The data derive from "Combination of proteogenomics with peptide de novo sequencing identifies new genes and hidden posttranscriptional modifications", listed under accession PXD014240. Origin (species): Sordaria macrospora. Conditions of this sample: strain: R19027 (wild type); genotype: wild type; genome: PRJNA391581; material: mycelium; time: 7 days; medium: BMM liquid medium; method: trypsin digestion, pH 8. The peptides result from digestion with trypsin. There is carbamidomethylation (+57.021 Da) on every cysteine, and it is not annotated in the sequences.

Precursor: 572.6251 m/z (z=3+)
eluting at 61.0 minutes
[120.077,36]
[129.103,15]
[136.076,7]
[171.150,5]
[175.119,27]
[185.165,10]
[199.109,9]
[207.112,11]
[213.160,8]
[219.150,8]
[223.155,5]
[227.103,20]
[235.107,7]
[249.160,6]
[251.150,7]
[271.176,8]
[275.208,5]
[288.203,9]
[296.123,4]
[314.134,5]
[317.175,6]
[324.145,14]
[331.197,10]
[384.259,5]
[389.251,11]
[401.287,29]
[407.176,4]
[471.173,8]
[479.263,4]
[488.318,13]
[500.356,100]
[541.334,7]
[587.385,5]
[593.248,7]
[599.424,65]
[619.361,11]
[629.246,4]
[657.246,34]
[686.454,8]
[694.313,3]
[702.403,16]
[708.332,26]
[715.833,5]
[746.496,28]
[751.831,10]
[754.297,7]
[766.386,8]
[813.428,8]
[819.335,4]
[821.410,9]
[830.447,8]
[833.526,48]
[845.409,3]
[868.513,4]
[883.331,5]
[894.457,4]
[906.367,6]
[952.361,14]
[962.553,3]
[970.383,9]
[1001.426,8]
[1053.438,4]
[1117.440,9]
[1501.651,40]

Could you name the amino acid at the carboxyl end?
R (arginine).

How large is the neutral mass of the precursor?
1714.853 Da, obtained as 3 × (m/z − 1.00728).

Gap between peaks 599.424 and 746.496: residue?
With a residue mass of 147.068, phenylalanine (F) matches the gap of 147.072.

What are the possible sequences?
WHM[+15.9949]GEPESFVVILR (very strong, 99%)

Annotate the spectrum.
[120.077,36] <?>
[129.103,15] <?>
[136.076,7] <?>
[171.150,5] <?>
[175.119,27] <y1>
[185.165,10] <internal VI-CO>
[199.109,9] <internal EP-CO>
[207.112,11] <internal SF-CO>
[213.160,8] <internal VI>
[219.150,8] <?>
[223.155,5] <?>
[227.103,20] <internal EP>
[235.107,7] <internal SF>
[249.160,6] <?>
[251.150,7] <?>
[271.176,8] <y2-NH3>
[275.208,5] <?>
[288.203,9] <y2>
[296.123,4] <internal PES-H2O>
[314.134,5] <internal PES>
[317.175,6] <?>
[324.145,14] <b2>
[331.197,10] <?>
[384.259,5] <y3-NH3>
[389.251,11] <?>
[401.287,29] <y3>
[407.176,4] <?>
[471.173,8] <?>
[479.263,4] <?>
[488.318,13] <?>
[500.356,100] <y4>
[541.334,7] <?>
[587.385,5] <?>
[593.248,7] <b5-CH4SO>
[599.424,65] <y5>
[619.361,11] <?>
[629.246,4] <?>
[657.246,34] <b5>
[686.454,8] <?>
[694.313,3] <?>
[702.403,16] <?>
[708.332,26] <?>
[715.833,5] <?>
[746.496,28] <y6>
[751.831,10] <?>
[754.297,7] <b6>
[766.386,8] <?>
[813.428,8] <?>
[819.335,4] <?>
[821.410,9] <?>
[830.447,8] <?>
[833.526,48] <y7>
[845.409,3] <?>
[868.513,4] <?>
[883.331,5] <b7>
[894.457,4] <?>
[906.367,6] <?>
[952.361,14] <b8-H2O>
[962.553,3] <?>
[970.383,9] <b8>
[1001.426,8] <?>
[1053.438,4] <b9-CH4SO>
[1117.440,9] <b9>
[1501.651,40] <?>
Apparently also in the isolation window: HIEVGDGLQM[+15.9949]MVITR [z=3] - 251.150 -> b2; 389.251 -> y3; 479.263 -> b4; 488.318 -> y4; 619.361 -> y5; 708.332 -> b7; 821.410 -> b8; 894.457 -> y7